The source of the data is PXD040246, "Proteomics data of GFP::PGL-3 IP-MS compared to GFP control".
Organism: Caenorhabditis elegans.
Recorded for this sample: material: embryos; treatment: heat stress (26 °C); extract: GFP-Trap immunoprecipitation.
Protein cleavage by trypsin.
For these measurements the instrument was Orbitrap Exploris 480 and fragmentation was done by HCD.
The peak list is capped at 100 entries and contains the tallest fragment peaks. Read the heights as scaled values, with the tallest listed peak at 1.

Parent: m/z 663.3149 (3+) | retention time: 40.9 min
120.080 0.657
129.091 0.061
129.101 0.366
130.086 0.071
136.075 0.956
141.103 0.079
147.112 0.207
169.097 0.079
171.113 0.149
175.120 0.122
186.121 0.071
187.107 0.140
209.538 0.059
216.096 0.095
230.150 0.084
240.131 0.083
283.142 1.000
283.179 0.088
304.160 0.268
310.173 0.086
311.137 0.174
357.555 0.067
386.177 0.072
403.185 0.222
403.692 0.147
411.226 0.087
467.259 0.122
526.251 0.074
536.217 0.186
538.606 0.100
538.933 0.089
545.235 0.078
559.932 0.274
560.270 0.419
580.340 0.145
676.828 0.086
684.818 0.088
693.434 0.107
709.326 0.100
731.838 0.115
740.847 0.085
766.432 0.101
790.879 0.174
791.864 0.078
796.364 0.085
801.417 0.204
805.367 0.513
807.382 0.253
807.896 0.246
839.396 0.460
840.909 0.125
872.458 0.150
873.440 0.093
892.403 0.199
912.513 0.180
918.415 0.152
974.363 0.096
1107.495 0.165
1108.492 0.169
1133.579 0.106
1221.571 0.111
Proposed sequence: YFPTQAM(+15.99)NFAFKDTYK
Confidence: confident, 99%
PTMs: oxidation on M7; Chemical formula: C94H130N20O26S; Neutral mass: 1986.923 Da
Matched peaks: 120.080 is immonium F, 129.101 is y1-H2O, 130.086 is y1-NH3, 136.075 is immonium Y, 147.112 is y1, 283.142 is a2, 310.173 is y2, 311.137 is b2, 411.226 is y3, 526.251 is y4, 559.932 is y14+++, 560.270 is y14+++ M+1, 731.838 is b12++, 790.879 is y13++, 801.417 is y6, 839.396 is y14++, 872.458 is y7, 1133.579 is y9